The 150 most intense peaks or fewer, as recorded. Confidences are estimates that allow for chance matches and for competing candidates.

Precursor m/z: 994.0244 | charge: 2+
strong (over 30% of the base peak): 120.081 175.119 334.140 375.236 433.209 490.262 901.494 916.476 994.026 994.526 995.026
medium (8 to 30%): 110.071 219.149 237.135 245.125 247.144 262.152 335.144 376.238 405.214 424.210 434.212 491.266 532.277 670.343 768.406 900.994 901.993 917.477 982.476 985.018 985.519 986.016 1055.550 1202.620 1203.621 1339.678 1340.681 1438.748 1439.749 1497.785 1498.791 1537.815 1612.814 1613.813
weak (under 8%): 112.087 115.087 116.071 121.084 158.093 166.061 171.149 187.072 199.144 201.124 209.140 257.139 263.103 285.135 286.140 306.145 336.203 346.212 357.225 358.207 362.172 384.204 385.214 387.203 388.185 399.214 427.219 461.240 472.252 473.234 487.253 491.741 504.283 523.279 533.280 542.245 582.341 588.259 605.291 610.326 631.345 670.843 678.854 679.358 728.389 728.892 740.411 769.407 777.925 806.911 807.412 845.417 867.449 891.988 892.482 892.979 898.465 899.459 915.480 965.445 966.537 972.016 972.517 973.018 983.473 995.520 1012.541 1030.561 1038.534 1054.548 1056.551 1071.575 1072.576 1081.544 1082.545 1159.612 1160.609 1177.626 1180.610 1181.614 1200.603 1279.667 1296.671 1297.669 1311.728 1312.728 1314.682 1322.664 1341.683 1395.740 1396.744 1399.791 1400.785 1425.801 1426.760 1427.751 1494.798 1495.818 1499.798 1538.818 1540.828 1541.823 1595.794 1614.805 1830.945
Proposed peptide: ADFVVVHFRPTLDDISR [0.99]
Modified residues: none | Elemental formula: C90H139N25O26 | Theoretical neutral mass: 1986.0323 Da | Backbone bonds with an ion: 13 of 16 | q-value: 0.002 | Stretches of unproven order: A1-D2, P10-L12
Annotated peaks:
* 110.071 = immonium H
* 112.087 = immonium R-NH3
* 120.081 = immonium F
* 121.084 = immonium F iso1
* 158.093 = y1-NH3
* 171.149 = internal VV-CO
* 175.119 = y1
* 187.072 = b2
* 199.144 = internal VV
* 201.124 = internal IS
* 209.140 = internal VH-CO
* 219.149 = internal FV-CO
* 237.135 = internal VH
* 245.125 = y2-NH3
* 247.144 = internal FV
* 257.139 = internal HF-CO
* 262.152 = y2
* 263.103 = internal DF
* 285.135 = internal HF
* 306.145 = a3
* 334.140 = b3
* 335.144 = b3 iso1
* 336.203 = internal VVH
* 346.212 = internal FVV
* 357.225 = y3-H2O
* 358.207 = y3-NH3
* 362.172 = internal DFV
* 375.236 = y3
* 376.238 = y3 iso1
* 384.204 = internal VHF
* 405.214 = a4
* 427.219 = internal PTLD
* 433.209 = b4
* 434.212 = b4 iso1
* 461.240 = internal DFVV
* 472.252 = y4-H2O
* 473.234 = y4-NH3
* 490.262 = y4
* 491.266 = y4 iso1
* 504.283 = a5
* 532.277 = b5
* 533.280 = b5 iso1
* 542.245 = internal PTLDD
* 588.259 = y5-NH3
* 605.291 = y5
* 610.326 = y10++
* 631.345 = b6
* 670.343 = y11-NH3++
* 670.843 = y11-NH3++ iso1
* 678.854 = y11++
* 679.358 = y11++ iso1
* 728.389 = y12++
* 728.892 = y12++ iso1
* 740.411 = a7
* 768.406 = b7
* 769.407 = b7 iso1
* 777.925 = y13++
* 806.911 = b14++
* 807.412 = b14++ iso1
* 891.988 = y15-H2O++
* 892.482 = y15-NH3++
* 892.979 = y15-NH3++ iso1
* 898.465 = y8-H2O
* 900.994 = y15++
* 901.494 = y15++ iso1
* 901.993 = y15++ iso2
* 915.480 = b8
* 916.476 = y8
* 917.477 = y8 iso1
* 985.018 = precursor-H2O++
* 985.519 = precursor-NH3++
* 986.016 = precursor-NH3++ iso1
* 994.026 = precursor++
* 994.526 = precursor++ iso1
* 995.026 = precursor++ iso2
* 995.520 = precursor++ iso3
* 1054.548 = b9-NH3
* 1055.550 = y9-NH3
* 1056.551 = y9-NH3 iso1
* 1071.575 = b9
* 1072.576 = b9 iso1
* 1202.620 = y10-NH3
* 1203.621 = y10-NH3 iso1
* 1339.678 = y11-NH3
* 1340.681 = y11-NH3 iso1
* 1341.683 = y11-NH3 iso2
* 1438.748 = y12-NH3
* 1439.749 = y12-NH3 iso1
* 1497.785 = b13
* 1498.791 = b13 iso1
* 1499.798 = b13 iso2
* 1537.815 = y13-NH3
* 1538.818 = y13-NH3 iso1
* 1595.794 = b14-NH3
* 1612.814 = b14
* 1613.813 = b14 iso1
* 1614.805 = b14 iso2

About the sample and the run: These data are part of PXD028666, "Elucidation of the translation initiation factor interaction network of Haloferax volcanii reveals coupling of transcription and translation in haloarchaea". The sample analysed here came from Haloferax volcanii. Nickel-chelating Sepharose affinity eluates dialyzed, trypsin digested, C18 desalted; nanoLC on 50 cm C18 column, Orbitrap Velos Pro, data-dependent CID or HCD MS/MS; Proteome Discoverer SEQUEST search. Conditions of this sample: material: cytoplasmic extract, nickel affinity eluate; extract: His6-tag co-affinity isolation, tryptic digest. Digested with trypsin. The peptide ions were fragmented by HCD; the mass spectrometer was LTQ Orbitrap Velos.